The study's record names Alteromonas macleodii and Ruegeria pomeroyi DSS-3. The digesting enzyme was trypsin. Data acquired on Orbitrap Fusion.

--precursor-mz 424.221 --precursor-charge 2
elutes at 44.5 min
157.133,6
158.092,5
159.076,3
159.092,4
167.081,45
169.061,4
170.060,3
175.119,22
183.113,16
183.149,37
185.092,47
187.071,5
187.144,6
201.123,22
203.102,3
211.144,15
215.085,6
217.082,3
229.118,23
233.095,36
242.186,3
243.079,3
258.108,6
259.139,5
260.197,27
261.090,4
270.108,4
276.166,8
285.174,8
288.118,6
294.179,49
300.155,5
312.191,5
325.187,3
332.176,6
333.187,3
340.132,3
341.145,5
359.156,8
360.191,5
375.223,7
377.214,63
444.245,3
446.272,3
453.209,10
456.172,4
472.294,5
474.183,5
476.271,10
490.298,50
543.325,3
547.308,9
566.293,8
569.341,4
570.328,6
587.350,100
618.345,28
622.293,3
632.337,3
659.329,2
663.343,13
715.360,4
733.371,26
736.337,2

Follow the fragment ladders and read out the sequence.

Converting the precursor at m/z 424.221 (2+) to neutral mass gives 846.427 Da.

y ladder, read from the C-terminal end, beginning with water plus a proton (19.018):
y1 175.119: +156.101 = R
y2 276.166: +101.047 = T
y3 377.214: +101.048 = T
y4 490.298: +113.084 = L/I
y5 587.350: +97.052 = P
Beyond the last y ion, up to the whole peptide (MH+): 260.08 = maybe E + M; order not shown

These steps get as far as [260.08]PLTTR, leaving the gaps open. Read L as L or I.

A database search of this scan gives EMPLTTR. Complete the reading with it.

260.08 Da is EM, whose residues add up to 260.083.
Peptide mass: 846.427 Da (calculated).

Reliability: 99%
Fragment ions:
m/z 587.350: y5
m/z 377.214: y3
m/z 490.298: y4
m/z 294.179: y5^2
m/z 185.092: int. TT-H2O
m/z 183.149: int. PL-CO
m/z 233.095: a2
m/z 175.119: y1
m/z 211.144: int. PL
m/z 285.174: y5-H2O^2
m/z 276.166: y2
m/z 570.328: y5-NH3
m/z 158.092: y1-NH3
m/z 259.139: y2-NH3
m/z 312.191: int. PLT
m/z 360.191: y3-NH3
m/z 261.090: b2
m/z 569.341: y5-H2O
m/z 340.132: b3-H2O
m/z 203.102: int. TT
m/z 243.079: b2-H2O